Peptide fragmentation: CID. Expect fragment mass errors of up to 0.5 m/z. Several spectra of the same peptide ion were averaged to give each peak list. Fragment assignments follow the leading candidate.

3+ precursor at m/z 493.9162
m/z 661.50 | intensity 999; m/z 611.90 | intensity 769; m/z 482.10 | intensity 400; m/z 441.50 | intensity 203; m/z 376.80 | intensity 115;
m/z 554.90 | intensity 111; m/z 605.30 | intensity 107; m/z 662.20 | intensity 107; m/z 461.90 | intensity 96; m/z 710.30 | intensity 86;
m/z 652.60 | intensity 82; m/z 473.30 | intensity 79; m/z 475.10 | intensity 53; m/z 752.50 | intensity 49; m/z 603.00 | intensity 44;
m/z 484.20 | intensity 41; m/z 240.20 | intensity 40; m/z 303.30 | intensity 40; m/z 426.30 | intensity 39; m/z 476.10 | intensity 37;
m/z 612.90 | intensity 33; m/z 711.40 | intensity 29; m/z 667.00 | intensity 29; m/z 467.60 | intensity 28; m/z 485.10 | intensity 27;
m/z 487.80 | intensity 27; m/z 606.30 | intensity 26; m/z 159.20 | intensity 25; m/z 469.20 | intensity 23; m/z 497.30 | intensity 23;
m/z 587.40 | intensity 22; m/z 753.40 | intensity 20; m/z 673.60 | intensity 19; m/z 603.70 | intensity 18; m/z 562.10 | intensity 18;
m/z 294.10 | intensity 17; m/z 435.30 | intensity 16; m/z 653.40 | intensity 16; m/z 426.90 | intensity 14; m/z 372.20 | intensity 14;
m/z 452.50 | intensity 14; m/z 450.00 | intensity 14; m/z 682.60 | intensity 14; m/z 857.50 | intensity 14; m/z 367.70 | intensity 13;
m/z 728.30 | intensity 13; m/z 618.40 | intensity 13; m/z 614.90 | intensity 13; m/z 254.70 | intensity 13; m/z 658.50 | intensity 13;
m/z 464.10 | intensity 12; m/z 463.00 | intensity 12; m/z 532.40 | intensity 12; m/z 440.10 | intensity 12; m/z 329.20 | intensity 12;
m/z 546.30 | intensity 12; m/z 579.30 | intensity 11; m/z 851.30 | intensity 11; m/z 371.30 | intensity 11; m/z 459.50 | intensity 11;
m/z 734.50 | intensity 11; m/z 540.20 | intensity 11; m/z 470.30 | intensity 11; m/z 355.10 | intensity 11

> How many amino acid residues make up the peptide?
The peptide has 14 residues.

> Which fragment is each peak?
y5 (605.30) | y5++ (303.30) | y6 (752.50) | y6++ (376.80) | y7++ (426.30) | y8++ (461.90) | y9++ (497.30) | y10++ (554.90) | y11++ (611.90) | y12++ (661.50) | y12+++ (441.50) | y13+++ (475.10) | b2 (159.20) | y5-H2O (587.40) | y12-H2O++ (652.60) | b3-H2O (240.20) | b8-H2O (710.30) | y5 M+1 (606.30) | b8-H2O M+1 (711.40) | y6 M+1 (753.40)

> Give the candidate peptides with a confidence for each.
GTVNDAAVFPHHSK (99%)

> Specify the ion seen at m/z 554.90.
It is y10++ at m/z 554.90: the last 10 residues (DAAVFPHHSK), charge 2+.

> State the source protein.
Succinate dehydrogenase [ubiquinone] cytochrome b small subunit, mitochondrial (sdh4, Q9P7X0), residues 41 to 54.